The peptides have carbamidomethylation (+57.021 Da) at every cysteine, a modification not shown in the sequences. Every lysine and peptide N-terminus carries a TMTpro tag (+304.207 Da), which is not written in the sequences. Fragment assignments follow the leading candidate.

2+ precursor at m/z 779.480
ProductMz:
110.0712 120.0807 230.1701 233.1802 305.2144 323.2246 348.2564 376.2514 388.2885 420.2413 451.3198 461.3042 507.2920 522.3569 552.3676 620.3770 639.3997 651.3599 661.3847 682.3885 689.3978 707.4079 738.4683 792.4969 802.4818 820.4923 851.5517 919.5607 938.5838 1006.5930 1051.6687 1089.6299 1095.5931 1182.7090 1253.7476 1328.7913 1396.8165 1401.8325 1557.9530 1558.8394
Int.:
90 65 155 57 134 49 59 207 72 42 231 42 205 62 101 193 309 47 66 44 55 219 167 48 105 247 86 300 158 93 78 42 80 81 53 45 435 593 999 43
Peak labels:
* 451.3198 = y1+ +K
* 552.3676 = y2+ +T
* 639.3997 = y3+ +S
* 738.4683 = y4+ +V
* 851.5517 = y5+ +L
* 938.5838 = y6+ +S
* 1051.6687 = y7+ +L
* 1182.7090 = y8+ +M
* 376.2514 = b1+ +A
* 507.2920 = b2+ +M
* 620.3770 = b3+ +L
* 707.4079 = b4+ +S
* 820.4923 = b5+ +L
* 919.5607 = b6+ +V
* 1006.5930 = b7+ +S
* 689.3978 = b4-H2O+
* 802.4818 = b5-H2O+
* 1089.6299 = b8-H2O+
* 348.2564 = a1+
* 792.4969 = a5+
* 1557.9530 = precursor+
* 305.2144 = cleaved tag
Proposed sequence: AMLSLVSTK
Conf.: 99%
Molecular formula: C57[13C]14H126N12[15N]4O19S
Calculated mass: 1556.9457 Da
Explained intensity: 67%
Bond coverage: 8 of 8
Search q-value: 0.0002
Protein: Receptor-type tyrosine-protein phosphatase gamma (Ptprg, F1LP13)
Protein positions: 1403-1411
Organism: Rattus norvegicus
Measured neutral mass: 1556.945 Da
Order not fixed by the main ion series: none

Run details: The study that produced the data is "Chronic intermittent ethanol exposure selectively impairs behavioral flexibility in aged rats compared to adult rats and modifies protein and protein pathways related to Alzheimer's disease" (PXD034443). Source organism: Rattus norvegicus. Experimental condition: material: hippocampus; time: young adult (8 weeks old at start); tmt mix: ethanol gavage and water gavage rats; fraction: 24. Protein digestion was performed with trypsin. The spectra were recorded on Q Exactive HF.